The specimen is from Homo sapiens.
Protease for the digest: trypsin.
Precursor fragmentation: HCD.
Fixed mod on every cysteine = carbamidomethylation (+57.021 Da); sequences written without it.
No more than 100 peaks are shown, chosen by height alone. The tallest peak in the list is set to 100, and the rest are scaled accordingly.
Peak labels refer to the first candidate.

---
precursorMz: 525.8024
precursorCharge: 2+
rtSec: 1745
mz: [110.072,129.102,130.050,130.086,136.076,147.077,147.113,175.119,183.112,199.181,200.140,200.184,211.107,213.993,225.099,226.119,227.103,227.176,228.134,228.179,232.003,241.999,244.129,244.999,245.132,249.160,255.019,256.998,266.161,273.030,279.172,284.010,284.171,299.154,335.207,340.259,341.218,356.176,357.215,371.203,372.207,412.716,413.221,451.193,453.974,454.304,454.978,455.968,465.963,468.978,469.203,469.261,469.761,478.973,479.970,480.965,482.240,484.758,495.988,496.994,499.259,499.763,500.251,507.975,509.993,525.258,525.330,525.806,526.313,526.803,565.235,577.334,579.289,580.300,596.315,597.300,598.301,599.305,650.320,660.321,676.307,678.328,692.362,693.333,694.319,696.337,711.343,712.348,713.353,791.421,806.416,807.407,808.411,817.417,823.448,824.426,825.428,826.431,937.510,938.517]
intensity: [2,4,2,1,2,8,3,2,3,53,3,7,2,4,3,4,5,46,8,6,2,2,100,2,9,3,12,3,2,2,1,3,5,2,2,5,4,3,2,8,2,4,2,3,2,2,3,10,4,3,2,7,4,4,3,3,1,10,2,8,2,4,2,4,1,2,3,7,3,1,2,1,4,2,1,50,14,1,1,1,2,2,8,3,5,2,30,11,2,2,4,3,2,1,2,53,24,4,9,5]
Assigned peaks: 147.113 y1 +K; 284.171 y2 +H; 371.203 y3 +S; 500.251 y4 +Q[+0.9840]; 597.300 y5 +P; 299.154 y5^2; 711.343 y6 +N; 356.176 y6^2; 824.426 y7 +L; 412.716 y7^2; 937.510 y8 +L; 469.261 y8^2; 227.176 b2 +IL; 340.259 b3 +L; 454.304 b4 +N; 129.102 y1-H2O; 130.086 y1-NH3; 266.161 y2-H2O; 482.240 y4-H2O; 579.289 y5-H2O; 693.333 y6-H2O; 694.319 y6-NH3; 806.416 y7-H2O; 807.407 y7-NH3; 199.181 a2; 200.140 internal LN-CO; 225.099 internal SH; 227.103 internal PQ[+0.9840]; 228.134 internal LN; 341.218 internal LLN; 451.193 internal PQ[+0.9840]SH; 110.072 H immonium; 200.184 a2 isotope; 228.179 b2 isotope; 372.207 y3 isotope; 413.221 y7^2 isotope; 469.761 y8^2 isotope; 598.301 y5 isotope; 599.305 y5 2nd isotope; 712.348 y6 isotope; 713.353 y6 2nd isotope; 808.411 y7-NH3 isotope; 825.428 y7 isotope; 826.431 y7 2nd isotope; 938.517 y8 isotope
Sequences that fit: {"ILLNPQ[+0.9840]SHK": "confident"}
Chemical formula: C47H79N13O14 | Precursor error: +3.1 ppm | Backbone bonds with an ion: 8 of 8 | Protein: Ceramide kinase-like protein (CERKL, Q49MI3) | Residues whose order the peaks leave open: none